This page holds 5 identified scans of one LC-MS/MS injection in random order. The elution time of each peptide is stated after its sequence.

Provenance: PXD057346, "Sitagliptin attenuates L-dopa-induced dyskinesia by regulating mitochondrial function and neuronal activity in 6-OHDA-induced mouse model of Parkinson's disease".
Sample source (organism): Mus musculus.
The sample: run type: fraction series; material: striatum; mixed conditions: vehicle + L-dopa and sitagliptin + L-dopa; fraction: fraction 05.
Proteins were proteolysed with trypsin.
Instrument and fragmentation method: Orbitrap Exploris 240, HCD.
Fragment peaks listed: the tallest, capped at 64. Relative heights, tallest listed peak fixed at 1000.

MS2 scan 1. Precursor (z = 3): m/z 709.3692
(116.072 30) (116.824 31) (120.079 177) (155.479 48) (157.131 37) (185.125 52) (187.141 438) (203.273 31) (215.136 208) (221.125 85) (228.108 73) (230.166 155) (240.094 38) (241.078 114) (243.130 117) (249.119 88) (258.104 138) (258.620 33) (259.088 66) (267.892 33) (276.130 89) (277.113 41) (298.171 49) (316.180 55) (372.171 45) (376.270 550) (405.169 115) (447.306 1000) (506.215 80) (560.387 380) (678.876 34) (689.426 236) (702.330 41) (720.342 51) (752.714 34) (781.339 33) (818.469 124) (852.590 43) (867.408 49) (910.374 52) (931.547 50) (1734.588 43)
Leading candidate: TITFEQFQEALEELAK(tmt) - 99%
Annotation: 376.270: y1 | 447.306: y2 | 560.387: y3 | 689.426: y4 | 818.469: y5 | 931.547: y6 | 215.136: b2 | 316.180: b3 | 720.342: b6 | 867.408: b7 | 298.171: b3-18 | 702.330: b6-18 | 187.141: a2 | 157.131: internal-AL-28 | 185.125: internal-AL | 221.125: internal-TF-28 | 240.094: internal-EQ-18 | 241.078: internal-EE-18 | 243.130: internal-LE | 249.119: internal-TF | 258.104: internal-EQ | 259.088: internal-EE | 276.130: internal-QF | 277.113: internal-FE | 372.171: internal-LEE | 405.169: internal-FEQ | 506.215: internal-TFEQ | 120.079: immonium F | 230.166: tag ion
Recorded at 120.1 min

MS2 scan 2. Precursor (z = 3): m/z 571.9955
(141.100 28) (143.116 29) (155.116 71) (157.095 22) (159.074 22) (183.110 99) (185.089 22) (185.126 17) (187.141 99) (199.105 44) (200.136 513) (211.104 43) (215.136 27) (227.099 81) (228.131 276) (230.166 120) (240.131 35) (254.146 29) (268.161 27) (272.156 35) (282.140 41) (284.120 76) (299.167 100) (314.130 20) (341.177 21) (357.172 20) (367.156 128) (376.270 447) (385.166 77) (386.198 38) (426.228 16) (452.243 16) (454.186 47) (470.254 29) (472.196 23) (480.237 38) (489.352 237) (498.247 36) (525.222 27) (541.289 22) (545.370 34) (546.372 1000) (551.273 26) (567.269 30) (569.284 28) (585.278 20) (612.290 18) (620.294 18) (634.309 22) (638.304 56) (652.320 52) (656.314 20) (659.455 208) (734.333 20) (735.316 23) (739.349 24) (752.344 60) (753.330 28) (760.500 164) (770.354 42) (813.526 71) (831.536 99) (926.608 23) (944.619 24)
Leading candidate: NLASPEGTLATLGLK(tmt) - 99%
Annotation: 376.270: y1 | 489.352: y2 | 546.372: y3 | 659.455: y4 | 760.500: y5 | 831.536: y6 | 944.619: y7 | 228.131: b2 | 299.167: b3 | 386.198: b4 | 612.290: b6 | 770.354: b8 | 813.526: y6-18 | 926.608: y7-18 | 211.104: b2-17 | 282.140: b3-17 | 752.344: b8-18 | 753.330: b8-17 | 200.136: a2 | 157.095: internal-SP-28 | 159.074: internal-AS | 185.089: internal-SP | 185.126: internal-LA | 187.141: internal-TL-28 | 199.105: internal-PE-28 | 215.136: internal-TL | 227.099: internal-PE | 254.146: internal-LAS-18 | 272.156: internal-LAS | 284.120: internal-PEG | 314.130: internal-SPE | 385.166: internal-ASPE | 498.247: internal-PEGTL | 569.284: internal-PEGTLA | 230.166: tag ion
Recorded at 82.6 min

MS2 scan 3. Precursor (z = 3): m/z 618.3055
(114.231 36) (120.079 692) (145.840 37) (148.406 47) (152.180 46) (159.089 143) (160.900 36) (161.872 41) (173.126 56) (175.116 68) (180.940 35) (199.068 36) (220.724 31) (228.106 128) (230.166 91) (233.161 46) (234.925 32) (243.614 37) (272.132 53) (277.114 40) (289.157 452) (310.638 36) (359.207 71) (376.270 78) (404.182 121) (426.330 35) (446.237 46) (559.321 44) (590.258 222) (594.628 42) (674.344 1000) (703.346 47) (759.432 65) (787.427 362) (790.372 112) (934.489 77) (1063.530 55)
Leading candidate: (tmt)-ESLDLFESIWN(deam)NR - 99%
Annotation: 175.116: y1 | 289.157: y2 | 404.182: y3 | 590.258: y4 | 703.346: y5 | 790.372: y6 | 359.207: b1 | 446.237: b2 | 559.321: b3 | 674.344: b4 | 787.427: b5 | 934.489: b6 | 1063.530: b7 | 272.132: y2-17 | 759.432: a5 | 277.114: internal-FE | 120.079: immonium F | 159.089: immonium W | 230.166: tag ion
Recorded at 110.0 min

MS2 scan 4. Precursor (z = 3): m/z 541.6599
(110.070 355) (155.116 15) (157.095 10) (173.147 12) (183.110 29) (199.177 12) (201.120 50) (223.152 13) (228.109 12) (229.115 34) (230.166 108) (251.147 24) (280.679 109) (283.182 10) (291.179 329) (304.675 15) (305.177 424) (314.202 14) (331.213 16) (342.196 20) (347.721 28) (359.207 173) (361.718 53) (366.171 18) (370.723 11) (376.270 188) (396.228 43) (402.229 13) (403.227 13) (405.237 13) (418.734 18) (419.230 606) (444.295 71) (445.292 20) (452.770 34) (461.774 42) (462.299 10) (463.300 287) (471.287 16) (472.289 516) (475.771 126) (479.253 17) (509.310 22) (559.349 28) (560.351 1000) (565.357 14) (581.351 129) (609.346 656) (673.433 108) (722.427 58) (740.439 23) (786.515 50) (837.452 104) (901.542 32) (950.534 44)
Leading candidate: (tmt)-ELHIN(deam)LIPSK(tmt) - 99%
Annotation: 376.270: y1 | 463.300: y2 | 560.351: y3 | 280.679: y3^2 | 673.433: y4 | 786.515: y5 | 901.542: y6 | 359.207: b1 | 472.289: b2 | 609.346: b3 | 305.177: b3^2 | 722.427: b4 | 361.718: b4^2 | 837.452: b5 | 419.230: b5^2 | 950.534: b6 | 475.771: b6^2 | 445.292: y2-18 | 223.152: y2-18^2 | 331.213: a1 | 444.295: a2 | 581.351: a3 | 201.120: internal-IN(deam)-28 | 229.115: internal-IN(deam) | 251.147: internal-LH | 342.196: internal-IN(deam)L | 366.171: internal-HIN(deam) | 479.253: internal-LHIN(deam) | 110.070: immonium H | 230.166: tag ion
Recorded at 69.6 min

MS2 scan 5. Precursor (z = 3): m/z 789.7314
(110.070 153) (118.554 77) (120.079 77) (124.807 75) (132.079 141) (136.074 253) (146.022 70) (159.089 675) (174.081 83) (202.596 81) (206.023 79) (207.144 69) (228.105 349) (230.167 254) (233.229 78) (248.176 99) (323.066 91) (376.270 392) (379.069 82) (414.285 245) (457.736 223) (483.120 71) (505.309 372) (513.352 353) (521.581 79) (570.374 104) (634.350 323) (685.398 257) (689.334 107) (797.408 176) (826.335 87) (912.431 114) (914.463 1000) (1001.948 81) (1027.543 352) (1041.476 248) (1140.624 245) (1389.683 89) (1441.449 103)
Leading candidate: (tmt)-AIVGN(deam)NDLLWEDYEEK(tmt) - 98%
Annotation: 376.270: y1 | 505.309: y2 | 634.350: y3 | 797.408: y4 | 912.431: y5 | 1041.476: y6 | 414.285: b2 | 513.352: b3 | 570.374: b4 | 685.398: b5 | 914.463: b7 | 1027.543: b8 | 1140.624: b9 | 136.074: immonium Y | 159.089: immonium W | 230.167: tag ion
Recorded at 95.4 min